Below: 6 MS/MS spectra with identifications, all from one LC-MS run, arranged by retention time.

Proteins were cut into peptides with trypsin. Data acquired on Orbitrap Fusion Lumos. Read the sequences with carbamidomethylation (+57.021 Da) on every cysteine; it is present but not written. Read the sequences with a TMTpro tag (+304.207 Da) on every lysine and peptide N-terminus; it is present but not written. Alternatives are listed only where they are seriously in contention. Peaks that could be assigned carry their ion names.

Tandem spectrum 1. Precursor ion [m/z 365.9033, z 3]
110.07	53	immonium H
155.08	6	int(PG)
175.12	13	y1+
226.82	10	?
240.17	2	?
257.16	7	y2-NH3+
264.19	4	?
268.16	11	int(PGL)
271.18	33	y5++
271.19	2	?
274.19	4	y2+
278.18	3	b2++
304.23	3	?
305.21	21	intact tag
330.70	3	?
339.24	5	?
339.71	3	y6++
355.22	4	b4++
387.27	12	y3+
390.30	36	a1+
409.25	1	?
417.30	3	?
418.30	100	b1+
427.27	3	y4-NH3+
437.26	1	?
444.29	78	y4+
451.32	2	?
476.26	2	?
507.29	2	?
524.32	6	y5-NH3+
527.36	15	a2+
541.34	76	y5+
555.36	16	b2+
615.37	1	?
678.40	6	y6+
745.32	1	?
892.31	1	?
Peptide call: LHPGLVR (0.99)
Modified residues: only the fixed ones
Calculated monoisotopic mass: 1094.6885 Da
Order taken from the database: none

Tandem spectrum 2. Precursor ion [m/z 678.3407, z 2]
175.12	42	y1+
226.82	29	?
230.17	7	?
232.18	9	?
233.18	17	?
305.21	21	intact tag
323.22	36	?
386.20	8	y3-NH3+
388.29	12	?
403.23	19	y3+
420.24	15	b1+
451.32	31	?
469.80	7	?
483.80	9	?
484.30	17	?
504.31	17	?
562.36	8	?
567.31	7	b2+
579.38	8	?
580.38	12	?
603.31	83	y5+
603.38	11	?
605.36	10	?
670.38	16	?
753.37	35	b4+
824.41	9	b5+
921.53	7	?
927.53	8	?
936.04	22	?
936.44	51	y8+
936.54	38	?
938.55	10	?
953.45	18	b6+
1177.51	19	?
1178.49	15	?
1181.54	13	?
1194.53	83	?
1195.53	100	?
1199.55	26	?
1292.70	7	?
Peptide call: DFADAELDR (0.99)
Modified residues: only the fixed ones
Calculated monoisotopic mass: 1354.6689 Da
Order taken from the database: A3-D4, L7-D8

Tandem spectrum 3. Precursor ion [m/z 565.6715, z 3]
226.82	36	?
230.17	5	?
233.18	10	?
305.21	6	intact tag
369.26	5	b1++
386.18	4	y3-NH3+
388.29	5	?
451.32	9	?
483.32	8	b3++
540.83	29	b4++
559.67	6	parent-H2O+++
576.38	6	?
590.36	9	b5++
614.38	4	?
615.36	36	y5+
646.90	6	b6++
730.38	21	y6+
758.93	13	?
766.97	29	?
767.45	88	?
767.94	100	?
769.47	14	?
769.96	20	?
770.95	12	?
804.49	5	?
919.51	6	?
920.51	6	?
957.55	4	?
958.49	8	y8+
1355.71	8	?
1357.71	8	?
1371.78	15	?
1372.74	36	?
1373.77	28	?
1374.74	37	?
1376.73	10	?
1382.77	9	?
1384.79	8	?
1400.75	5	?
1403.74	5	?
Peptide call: KLDDVLNNR (0.99)
Modified residues: only the fixed ones
Calculated monoisotopic mass: 1693.9972 Da
Order taken from the database: L2-D3, N7-R9

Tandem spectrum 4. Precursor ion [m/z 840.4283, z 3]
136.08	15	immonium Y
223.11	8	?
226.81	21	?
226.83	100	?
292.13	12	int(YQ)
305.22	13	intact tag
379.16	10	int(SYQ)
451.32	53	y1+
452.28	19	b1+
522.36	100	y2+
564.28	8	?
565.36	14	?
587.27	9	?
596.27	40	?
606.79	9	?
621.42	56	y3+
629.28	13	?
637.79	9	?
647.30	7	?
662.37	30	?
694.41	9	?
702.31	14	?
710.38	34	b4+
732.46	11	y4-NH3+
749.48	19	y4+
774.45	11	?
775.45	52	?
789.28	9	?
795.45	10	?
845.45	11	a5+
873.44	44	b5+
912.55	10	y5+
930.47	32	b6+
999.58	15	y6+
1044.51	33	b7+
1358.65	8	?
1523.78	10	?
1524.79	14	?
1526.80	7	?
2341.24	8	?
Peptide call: FSGNYGNM[Oxidation]TEVSYQVAK (0.99)
Modified residues: oxidation on M8
Calculated monoisotopic mass: 2518.2659 Da
Order taken from the database: S2-N4, M8-V11

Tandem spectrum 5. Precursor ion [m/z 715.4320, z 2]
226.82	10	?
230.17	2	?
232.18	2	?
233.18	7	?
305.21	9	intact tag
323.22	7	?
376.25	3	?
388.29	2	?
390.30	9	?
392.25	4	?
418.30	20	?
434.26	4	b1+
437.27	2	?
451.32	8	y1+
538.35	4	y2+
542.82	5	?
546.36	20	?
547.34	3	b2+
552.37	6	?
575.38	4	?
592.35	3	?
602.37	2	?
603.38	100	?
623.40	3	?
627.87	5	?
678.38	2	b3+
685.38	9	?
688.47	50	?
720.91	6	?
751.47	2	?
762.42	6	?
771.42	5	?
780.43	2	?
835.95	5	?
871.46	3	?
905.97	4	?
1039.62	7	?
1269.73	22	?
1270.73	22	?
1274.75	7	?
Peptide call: ELMTISK (0.90)
Modified residues: only the fixed ones
Calculated monoisotopic mass: 1428.8507 Da
Order taken from the database: T4-I5

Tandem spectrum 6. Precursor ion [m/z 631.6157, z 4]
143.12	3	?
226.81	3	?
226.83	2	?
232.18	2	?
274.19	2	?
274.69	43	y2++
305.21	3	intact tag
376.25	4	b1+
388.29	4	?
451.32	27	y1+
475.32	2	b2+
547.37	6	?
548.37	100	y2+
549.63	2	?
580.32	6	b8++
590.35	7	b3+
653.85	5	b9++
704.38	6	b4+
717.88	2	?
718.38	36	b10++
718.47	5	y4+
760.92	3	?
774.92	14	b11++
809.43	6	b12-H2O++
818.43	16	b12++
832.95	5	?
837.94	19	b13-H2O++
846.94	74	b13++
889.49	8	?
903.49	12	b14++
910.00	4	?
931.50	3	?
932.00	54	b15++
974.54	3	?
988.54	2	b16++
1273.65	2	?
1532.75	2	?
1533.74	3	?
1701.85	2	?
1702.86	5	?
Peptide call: AVDNALRDFELSGIGLPK (0.99)
Modified residues: only the fixed ones
Calculated monoisotopic mass: 2522.4354 Da
Order taken from the database: A5-D8